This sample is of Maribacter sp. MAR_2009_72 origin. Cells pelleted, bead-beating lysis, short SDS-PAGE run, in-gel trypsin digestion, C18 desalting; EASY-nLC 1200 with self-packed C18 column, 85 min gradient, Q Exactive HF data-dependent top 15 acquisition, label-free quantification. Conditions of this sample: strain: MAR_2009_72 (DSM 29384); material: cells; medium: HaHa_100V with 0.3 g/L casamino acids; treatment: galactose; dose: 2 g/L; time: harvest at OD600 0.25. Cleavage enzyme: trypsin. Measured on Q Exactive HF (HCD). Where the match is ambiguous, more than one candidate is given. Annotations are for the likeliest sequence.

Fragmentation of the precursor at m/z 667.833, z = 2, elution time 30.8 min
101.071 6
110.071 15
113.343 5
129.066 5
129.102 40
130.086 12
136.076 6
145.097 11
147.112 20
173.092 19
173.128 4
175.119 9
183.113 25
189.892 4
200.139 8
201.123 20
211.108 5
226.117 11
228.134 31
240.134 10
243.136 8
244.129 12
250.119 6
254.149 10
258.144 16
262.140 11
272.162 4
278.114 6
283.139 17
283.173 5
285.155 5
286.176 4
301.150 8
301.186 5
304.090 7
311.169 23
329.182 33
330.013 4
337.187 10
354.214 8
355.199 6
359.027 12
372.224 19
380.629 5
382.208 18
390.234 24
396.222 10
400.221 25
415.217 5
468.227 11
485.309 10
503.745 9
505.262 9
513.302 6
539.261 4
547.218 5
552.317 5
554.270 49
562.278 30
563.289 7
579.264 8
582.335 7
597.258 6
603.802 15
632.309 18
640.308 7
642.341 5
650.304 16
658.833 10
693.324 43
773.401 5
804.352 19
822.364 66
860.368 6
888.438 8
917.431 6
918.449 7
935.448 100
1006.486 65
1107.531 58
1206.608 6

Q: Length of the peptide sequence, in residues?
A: A total of 13 residues.

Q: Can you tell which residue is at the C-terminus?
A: Lysine, written K.

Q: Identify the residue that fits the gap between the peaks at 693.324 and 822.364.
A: With a residue mass of 129.043, glutamate (E) matches the gap of 129.040.

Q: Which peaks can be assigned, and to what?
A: {"935.448": "y8+", "822.364": "y7+", "1006.486": "y9+", "1107.531": "y10+", "554.270": "y10++", "693.324": "y6+", "129.102": "y1-H2O+", "329.182": "b4+", "228.134": "b3+", "562.278": "y5+", "400.221": "b5+", "183.113": "VT-H2O internal", "390.234": "y3+", "311.169": "b4-H2O+", "201.123": "VT internal", "147.112": "y1+", "804.352": "y7-H2O+", "372.224": "y3-H2O+", "173.092": "TA internal", "382.208": "b5-H2O+", "632.309": "y12++", "258.144": "GVT internal", "603.802": "y11++", "130.086": "y1-NH3+", "244.129": "y2-H2O+", "468.227": "y8++", "262.140": "y2+", "145.097": "TA-CO internal", "658.833": "precursor-H2O++", "240.134": "GVT-H2O internal", "254.149": "VTA-H2O internal", "485.309": "a6+", "505.262": "y4+", "503.745": "y9++", "301.150": "GDK internal", "200.139": "a3+", "917.431": "y8-H2O+", "101.071": "a2+", "1206.608": "y11+", "513.302": "b6+", "642.341": "b7+", "129.066": "b2+", "301.186": "a4+", "415.217": "TALE internal", "173.128": "VT-CO internal", "286.176": "TAL internal", "272.162": "VTA internal"}

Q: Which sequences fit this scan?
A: AGVTALEMGDKDK
Assignment confidence: very strong, 99%
Alternative assignments: n/a

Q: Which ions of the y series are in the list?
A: y1, y2, y3, y4, y5, y6, y7, y8, y9, y10, y11 and y12.

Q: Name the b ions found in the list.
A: b2, b3, b4, b5, b6 and b7.

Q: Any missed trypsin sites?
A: The count is 1, after K11.